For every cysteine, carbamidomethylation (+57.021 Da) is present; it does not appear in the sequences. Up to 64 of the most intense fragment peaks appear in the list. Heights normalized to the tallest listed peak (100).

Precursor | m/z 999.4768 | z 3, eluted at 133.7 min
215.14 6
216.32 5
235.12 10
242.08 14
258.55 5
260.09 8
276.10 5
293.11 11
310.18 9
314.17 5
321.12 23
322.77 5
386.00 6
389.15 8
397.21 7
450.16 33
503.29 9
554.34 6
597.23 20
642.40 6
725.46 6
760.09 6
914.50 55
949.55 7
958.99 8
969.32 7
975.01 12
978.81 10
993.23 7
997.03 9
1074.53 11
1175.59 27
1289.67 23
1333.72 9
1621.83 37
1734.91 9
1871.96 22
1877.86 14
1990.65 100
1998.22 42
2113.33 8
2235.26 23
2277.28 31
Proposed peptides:
* (carb)-NYEFMWNPHLGYILTCPSNLGTGLR (confidence 0.40)
Annotation: y5 = 503.29; y9 = 914.50; y10 = 1074.53; y11 = 1175.59; y15 = 1621.83; y16 = 1734.91; y17 = 1871.96; b2 = 321.12; b3 = 450.16; b4 = 597.23

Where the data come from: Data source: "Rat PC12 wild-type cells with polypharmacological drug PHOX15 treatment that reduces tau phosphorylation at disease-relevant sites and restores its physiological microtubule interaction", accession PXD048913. Material from Rattus norvegicus was analysed. The proteins had been digested by trypsin. Mass spectrometer: Q Exactive.